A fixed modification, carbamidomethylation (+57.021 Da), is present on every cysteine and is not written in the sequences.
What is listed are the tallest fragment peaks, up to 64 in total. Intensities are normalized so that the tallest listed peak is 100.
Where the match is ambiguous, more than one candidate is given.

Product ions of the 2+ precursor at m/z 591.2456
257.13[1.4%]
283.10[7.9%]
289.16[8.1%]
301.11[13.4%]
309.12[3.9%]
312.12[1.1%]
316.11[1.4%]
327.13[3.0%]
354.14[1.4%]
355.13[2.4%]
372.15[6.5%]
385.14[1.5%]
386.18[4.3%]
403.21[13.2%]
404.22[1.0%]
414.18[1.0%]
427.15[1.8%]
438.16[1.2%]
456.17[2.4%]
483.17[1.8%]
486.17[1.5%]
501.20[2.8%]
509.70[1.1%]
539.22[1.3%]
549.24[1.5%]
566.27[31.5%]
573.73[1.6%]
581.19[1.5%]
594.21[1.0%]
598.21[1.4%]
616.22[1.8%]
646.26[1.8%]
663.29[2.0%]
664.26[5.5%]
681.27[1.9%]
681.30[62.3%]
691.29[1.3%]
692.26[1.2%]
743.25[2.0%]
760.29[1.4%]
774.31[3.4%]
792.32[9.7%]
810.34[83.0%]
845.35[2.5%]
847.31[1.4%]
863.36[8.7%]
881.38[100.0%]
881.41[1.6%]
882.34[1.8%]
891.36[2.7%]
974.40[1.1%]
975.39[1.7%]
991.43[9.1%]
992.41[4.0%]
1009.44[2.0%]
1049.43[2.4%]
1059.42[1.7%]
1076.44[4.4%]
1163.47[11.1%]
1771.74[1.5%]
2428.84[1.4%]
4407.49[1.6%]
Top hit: DGQAEDYNGGR [99%]
Mods: none | Formula: C46H68N16O21 | Calculated mass: 1180.4745 Da | Explained intensity: 84% | Bonds covered: 7 of 10 | Measured neutral mass: 1180.477 Da | Stretches of unproven order: D1-G2, G9-R11
Assigned peaks: int GQA at 257.13, b3-H2O at 283.10, y3 at 289.16, b3 at 301.11, int AED at 316.11, b4-H2O at 354.14, b4-NH3 at 355.13, b4 at 372.15, y4-NH3 at 386.18, y4 at 403.21, b5-H2O at 483.17, b5 at 501.20, y5-NH3 at 549.24, y5 at 566.27, b6-H2O at 598.21, b6 at 616.22, y6-H2O at 663.29, y6-NH3 at 664.26, y6 at 681.30, y7-H2O at 792.32, y7 at 810.34, y8-H2O at 863.36, y8 at 881.38, y9-H2O at 991.43, y9-NH3 at 992.41, y9 at 1009.44, y10-NH3 at 1049.43

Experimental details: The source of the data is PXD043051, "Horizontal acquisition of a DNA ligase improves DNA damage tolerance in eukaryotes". In terms of species, the sample is from Adineta vaga. Sample details: material: whole animal soluble protein extract. Peptides were generated by digestion with trypsin. Data acquired on timsTOF Pro.